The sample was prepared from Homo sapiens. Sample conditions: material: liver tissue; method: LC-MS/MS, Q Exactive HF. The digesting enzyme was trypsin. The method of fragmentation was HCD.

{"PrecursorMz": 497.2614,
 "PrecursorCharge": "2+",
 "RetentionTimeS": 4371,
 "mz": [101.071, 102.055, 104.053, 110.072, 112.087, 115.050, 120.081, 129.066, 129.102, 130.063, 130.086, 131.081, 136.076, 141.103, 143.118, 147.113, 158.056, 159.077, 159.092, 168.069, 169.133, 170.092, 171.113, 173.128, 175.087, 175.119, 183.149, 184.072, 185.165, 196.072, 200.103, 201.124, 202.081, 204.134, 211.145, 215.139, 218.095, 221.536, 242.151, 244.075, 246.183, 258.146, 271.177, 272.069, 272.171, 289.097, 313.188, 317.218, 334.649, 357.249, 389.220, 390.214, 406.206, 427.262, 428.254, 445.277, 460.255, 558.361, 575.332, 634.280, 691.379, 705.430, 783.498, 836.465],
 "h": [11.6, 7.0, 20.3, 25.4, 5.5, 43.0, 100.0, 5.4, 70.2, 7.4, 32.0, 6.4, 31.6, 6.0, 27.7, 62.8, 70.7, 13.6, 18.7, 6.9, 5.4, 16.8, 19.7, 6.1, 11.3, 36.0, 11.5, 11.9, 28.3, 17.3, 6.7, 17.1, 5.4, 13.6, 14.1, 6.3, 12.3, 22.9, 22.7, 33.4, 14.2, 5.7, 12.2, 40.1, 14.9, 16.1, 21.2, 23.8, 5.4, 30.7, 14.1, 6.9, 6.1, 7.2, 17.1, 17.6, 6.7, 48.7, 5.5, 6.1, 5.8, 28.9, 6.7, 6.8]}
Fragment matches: y1 (147.113), y2 (246.183), y3 (317.218), y4 (445.277), y5 (558.361), y6 (705.430), y7 (836.465), b1 (158.056), b2 (289.097), y1-H2O (129.102), y1-NH3 (130.086), y4-NH3 (428.254), b2-NH3 (272.069), a1 (130.063), internal AV-CO (143.118), internal AV (171.113), internal QA (200.103), internal LQ (242.151), internal LQA (313.188), internal FLQ (389.220), internal FLQA (460.255), immonium Q (101.071), immonium M (104.053), immonium F (120.081)
Best candidate: (carb)-NMFLQAVK [high]
Elemental formula: C44H72N12O12S; Theoretical neutral mass: 992.5113 Da; Precursor mass error: -3.1 ppm; Explained intensity: 56%